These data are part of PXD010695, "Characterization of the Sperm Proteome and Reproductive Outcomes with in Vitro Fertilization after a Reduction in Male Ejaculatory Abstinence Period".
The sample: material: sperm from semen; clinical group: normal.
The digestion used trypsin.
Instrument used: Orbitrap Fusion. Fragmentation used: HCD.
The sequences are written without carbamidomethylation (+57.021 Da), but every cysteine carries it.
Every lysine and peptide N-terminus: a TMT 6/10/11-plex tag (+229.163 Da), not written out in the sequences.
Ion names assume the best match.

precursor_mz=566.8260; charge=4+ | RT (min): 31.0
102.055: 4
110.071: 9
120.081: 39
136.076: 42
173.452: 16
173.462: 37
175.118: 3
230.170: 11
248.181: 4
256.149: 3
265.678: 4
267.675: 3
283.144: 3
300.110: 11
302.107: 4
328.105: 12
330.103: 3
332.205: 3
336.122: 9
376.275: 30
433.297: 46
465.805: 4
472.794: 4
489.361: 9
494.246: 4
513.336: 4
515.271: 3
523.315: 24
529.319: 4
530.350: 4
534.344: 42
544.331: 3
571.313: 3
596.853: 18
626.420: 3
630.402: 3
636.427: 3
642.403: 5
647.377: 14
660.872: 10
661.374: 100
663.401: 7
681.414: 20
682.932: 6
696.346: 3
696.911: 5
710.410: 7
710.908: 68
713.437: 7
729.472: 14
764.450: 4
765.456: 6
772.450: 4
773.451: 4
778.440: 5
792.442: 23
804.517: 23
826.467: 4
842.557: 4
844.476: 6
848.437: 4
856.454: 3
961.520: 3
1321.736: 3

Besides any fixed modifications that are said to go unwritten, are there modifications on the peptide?
The answer is no.

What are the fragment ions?
ion	m/z
b7++	661.37
b8++	710.91
y2+	433.30
y3+	534.34
imm(Y)	136.08
imm(F)	120.08
y1+	376.28
b5++	523.32
b9++	792.44
y4+	681.41
b6++	596.85
tag ion	230.17
y4-H2O+	663.40
y5+	844.48
imm(E)	102.06
y5-H2O+	826.47
b4++	465.81
y3++	267.68
y4-H2O++	332.21
y12++	961.52
b7+	1321.74

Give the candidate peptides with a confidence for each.
LKTEDFEVYFTGK
Reliability: 99%
Alternative assignments: n/a

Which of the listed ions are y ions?
y1, y2, y3, y4, y5 and y12.

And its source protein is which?
Cilia- and flagella-associated protein 299 (CFAP299, Q6V702), residues 136 to 148.

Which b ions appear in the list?
b4, b5, b6, b7, b8 and b9.

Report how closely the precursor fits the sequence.
The theoretical value, m/z 566.8250, yields a relative error of +1.8 ppm.